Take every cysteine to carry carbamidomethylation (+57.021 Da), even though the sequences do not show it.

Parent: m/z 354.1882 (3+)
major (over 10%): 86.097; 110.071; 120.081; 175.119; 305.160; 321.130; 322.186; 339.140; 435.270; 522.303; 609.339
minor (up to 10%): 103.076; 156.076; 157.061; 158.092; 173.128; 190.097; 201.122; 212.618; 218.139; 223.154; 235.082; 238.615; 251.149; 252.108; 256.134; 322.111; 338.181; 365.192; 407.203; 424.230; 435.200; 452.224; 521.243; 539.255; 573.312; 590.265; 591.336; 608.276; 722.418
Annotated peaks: y(1) = 175.119; y(2) = 322.186; y(3) = 435.270; y(3)(2+) = 218.139; y(4) = 522.303; y(5) = 609.339; y(6) = 722.418; b(3) = 339.140; b(4) = 452.224; b(5) = 539.255; y(1)-NH3 = 158.092; y(2)-NH3 = 305.160; b(3)-H2O = 321.130; b(3)-NH3 = 322.111; b(4)-NH3 = 435.200; b(5)-H2O = 521.243; b(6)-H2O = 608.276; a(4) = 424.230; internal IS-CO = 173.128; internal IS = 201.122; internal HI-CO = 223.154; internal HI = 251.149; internal NH = 252.108; internal HIS = 338.181; internal NHI = 365.192; immonium L/I = 86.097; immonium H = 110.071; immonium F = 120.081
Leading candidate: SNHISSLFR
Estimated probability: 99%
PTMs: none
Share of listed intensity explained: 89%
Bond coverage: 6 of 8
Protein: Glucose-6-phosphate 1-dehydrogenase (G6PD, P11413)
Organism: Homo sapiens
Order taken from the database: S1-H3

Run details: Source organism: Homo sapiens. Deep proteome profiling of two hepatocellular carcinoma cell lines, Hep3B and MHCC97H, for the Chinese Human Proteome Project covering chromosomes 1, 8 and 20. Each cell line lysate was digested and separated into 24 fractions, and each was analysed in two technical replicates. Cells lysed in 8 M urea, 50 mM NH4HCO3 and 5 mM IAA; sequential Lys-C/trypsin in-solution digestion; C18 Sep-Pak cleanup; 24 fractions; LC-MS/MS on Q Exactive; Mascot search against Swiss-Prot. Recorded for this sample: run type: fraction series; strain: MHCC97H; material: cells; health: hepatocellular carcinoma; method: Q Exactive, data-dependent LC-MS/MS; fraction: fraction 9. Ions fragmented via HCD.